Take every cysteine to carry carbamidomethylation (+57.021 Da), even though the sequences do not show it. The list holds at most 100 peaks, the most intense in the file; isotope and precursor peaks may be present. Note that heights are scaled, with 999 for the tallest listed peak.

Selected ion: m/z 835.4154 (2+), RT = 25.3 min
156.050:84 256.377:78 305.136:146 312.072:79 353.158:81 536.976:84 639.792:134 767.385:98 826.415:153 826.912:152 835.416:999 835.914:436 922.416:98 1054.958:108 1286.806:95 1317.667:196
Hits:
#1 HSQPVAKPAHMDHSK | 0.60
Neutral mass: 1668.816 Da
What each peak is:
* 835.416 = precursor++
* 835.914 = precursor++ 13C
* 1317.667 = y12
* 826.415 = precursor-H2O++
* 826.912 = precursor-H2O++ 13C
* 922.416 = y8
* 353.158 = b3

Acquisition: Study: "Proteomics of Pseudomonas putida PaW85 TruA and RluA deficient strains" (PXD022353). Organism: Pseudomonas putida KT2440. Sample details: strain: PaW85 (KT2440 isogenic); material: whole cells; genotype: wild type; medium: M9 glucose + casamino acids; time: mid-log phase. Digestion enzyme: trypsin. MS instrument: LTQ Orbitrap XL.